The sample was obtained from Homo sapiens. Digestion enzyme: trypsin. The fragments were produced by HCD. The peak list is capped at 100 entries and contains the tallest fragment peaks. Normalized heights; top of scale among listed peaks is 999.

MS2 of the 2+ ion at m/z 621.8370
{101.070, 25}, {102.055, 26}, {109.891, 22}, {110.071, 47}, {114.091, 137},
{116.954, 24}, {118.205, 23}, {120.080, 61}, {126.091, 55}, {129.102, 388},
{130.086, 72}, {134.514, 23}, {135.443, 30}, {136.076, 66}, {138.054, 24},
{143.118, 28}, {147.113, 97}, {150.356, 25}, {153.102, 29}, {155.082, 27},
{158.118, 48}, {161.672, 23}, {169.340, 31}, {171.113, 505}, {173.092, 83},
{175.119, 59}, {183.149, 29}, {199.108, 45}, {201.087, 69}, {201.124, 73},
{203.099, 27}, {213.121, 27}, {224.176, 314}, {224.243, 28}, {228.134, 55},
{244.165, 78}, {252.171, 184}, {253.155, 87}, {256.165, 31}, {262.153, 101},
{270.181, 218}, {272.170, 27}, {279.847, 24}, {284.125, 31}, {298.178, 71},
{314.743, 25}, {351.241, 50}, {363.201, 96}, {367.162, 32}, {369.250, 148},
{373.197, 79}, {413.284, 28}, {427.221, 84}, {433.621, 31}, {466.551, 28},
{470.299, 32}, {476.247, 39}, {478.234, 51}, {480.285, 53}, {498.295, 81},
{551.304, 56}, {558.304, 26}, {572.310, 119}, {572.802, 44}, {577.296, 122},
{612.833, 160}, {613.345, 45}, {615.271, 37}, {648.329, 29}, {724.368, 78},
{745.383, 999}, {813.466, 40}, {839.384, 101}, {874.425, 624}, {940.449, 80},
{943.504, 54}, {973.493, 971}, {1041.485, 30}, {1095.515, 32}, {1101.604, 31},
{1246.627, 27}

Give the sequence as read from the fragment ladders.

Neutral precursor mass: 1241.659 Da, from m/z 621.8370 at charge 2+.

For the y series, read from the C-terminus and start from water plus a proton (19.018):
y1 175.119: +156.101 = R
y2 262.153: +87.034 = S
y3 363.201: +101.048 = T
y4 478.234: +115.033 = D
y5 577.296: +99.062 = V
y6 648.329: +71.033 = A
y7 745.383: +97.054 = P
y8 874.425: +129.042 = E
y9 973.493: +99.068 = V
y10 1101.604: +128.111 = K
Whole peptide (MH+) minus the last y ion: 141.06 = V with the terminal +42.01

b fragments, read from the N-terminus, starting with one proton (1.007):
b2 270.181: +269.174 = a gap that could be L/I + R
b3 369.250: +99.069 = V
b4 498.295: +129.045 = E

The peptide comes out as [Acetyl]-VKVEPAVDTSR, calculated mass 1241.662 Da.

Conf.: almost certain
Fragment assignments: 102.055 -> immonium E, 114.091 -> a1, 143.118 -> int AV-CO, 171.113 -> int AV, 175.119 -> y1, 252.171 -> b2-H2O, 253.155 -> b2-NH3, 262.153 -> y2, 270.181 -> b2, 298.178 -> b5^2, 351.241 -> b3-H2O, 363.201 -> y3, 369.250 -> b3, 373.197 -> y7^2, 470.299 -> a4, 478.234 -> y4, 480.285 -> b4-H2O, 498.295 -> b4, 551.304 -> y10^2, 577.296 -> y5, 612.833 -> parent-H2O^2, 648.329 -> y6, 745.383 -> y7, 874.425 -> y8, 973.493 -> y9, 1101.604 -> y10